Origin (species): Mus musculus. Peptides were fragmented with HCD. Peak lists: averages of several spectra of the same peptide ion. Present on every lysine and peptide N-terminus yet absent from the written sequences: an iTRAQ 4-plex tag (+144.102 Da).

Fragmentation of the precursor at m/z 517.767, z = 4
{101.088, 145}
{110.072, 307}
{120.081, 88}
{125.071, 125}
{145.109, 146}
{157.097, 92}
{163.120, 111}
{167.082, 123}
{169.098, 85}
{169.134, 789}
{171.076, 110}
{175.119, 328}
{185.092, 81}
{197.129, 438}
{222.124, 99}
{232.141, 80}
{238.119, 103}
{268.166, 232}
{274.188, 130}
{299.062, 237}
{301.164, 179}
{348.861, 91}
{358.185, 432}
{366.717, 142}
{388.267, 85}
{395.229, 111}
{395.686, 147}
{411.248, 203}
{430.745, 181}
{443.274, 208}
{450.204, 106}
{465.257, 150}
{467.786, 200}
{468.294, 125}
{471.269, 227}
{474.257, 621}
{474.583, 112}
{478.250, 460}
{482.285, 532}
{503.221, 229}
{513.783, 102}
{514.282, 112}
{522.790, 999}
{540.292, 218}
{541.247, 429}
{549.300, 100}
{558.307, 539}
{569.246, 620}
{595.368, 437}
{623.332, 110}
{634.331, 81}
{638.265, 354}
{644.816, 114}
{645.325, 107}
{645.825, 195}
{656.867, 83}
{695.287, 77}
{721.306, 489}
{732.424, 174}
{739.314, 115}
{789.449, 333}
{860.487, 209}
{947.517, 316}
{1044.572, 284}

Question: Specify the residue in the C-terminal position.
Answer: Residue: arginine (R).

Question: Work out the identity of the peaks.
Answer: 175.119 (y1 +R); 274.188 (y2 +V); 411.248 (y3 +H); 482.285 (y4 +A); 595.368 (y5 +L); 732.424 (y6 +H); 366.717 (y6^2); 789.449 (y7 +G); 395.229 (y7^2); 860.487 (y8 +A); 430.745 (y8^2); 947.517 (y9 +S); 1044.572 (y10 +P); 522.790 (y10^2); 348.861 (y10^3); 558.307 (y11^2 +A); 232.141 (b1 +S); 569.246 (b4 +S[+79.9663]GL); 465.257 (y4-NH3); 513.783 (y10-H2O^2); 549.300 (y11-H2O^2); 301.164 (b2-H3PO4); 358.185 (b3-H3PO4); 471.269 (b4-H3PO4); 638.265 (b5-H2O); 739.314 (b6-H2O); 541.247 (a4); 157.097 (internal-PS-CO); 167.082 (internal-PS-H2O); 169.098 (internal-AP); 169.134 (internal-PV-CO); 185.092 (internal-PS); 197.129 (internal-PV); 268.166 (internal-PVA); 450.204 (internal-PSAGH); 110.072 (imm H); 145.109 (whole tag); 514.282 (y10-H2O^2 isotope)

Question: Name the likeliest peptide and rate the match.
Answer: SS[+79.9663]GLSTPVAPSAGHLAHVR
Est. probability: 0.90
Next best: S[+79.9663]SGLSTPVAPSAGHLAHVR (0.05)

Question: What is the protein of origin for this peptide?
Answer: KN motif and ankyrin repeat domain-containing protein 2 (Kank2, Q8BX02), residues 173 to 191.

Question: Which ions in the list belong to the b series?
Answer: b1 and b4.

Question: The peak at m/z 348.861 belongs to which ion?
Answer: The peak at m/z 348.861 comes from y10^3, that is, the last 10 residues (PSAGHLAHVR), charge 3+.

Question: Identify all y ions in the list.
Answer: y1, y2, y3, y4, y5, y6, y7, y8, y9, y10 and y11.